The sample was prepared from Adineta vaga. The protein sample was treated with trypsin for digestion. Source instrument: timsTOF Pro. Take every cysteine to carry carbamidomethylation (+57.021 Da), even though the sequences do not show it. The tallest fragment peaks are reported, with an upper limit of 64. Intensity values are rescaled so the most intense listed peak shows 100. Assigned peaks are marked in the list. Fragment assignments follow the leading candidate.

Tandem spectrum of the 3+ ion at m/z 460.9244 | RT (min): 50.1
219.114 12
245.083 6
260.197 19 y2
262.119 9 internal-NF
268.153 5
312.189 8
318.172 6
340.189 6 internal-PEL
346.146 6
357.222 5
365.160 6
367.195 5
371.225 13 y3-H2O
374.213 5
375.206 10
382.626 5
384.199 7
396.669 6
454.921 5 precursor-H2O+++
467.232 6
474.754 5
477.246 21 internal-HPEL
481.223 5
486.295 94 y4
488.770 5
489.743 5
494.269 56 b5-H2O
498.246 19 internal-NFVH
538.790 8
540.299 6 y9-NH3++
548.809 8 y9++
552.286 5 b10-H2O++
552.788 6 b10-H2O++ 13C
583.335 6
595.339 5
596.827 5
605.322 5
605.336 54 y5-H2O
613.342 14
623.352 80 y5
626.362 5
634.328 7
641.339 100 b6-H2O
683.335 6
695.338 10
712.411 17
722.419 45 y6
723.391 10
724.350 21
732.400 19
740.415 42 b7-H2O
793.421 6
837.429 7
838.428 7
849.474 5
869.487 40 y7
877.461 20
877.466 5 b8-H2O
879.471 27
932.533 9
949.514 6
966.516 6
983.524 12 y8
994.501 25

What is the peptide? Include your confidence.
QGVLNFVHPELK
Posterior probability: 0.99

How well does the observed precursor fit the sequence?
Using the theoretical m/z of 460.9260, one obtains an error of -3.4 ppm.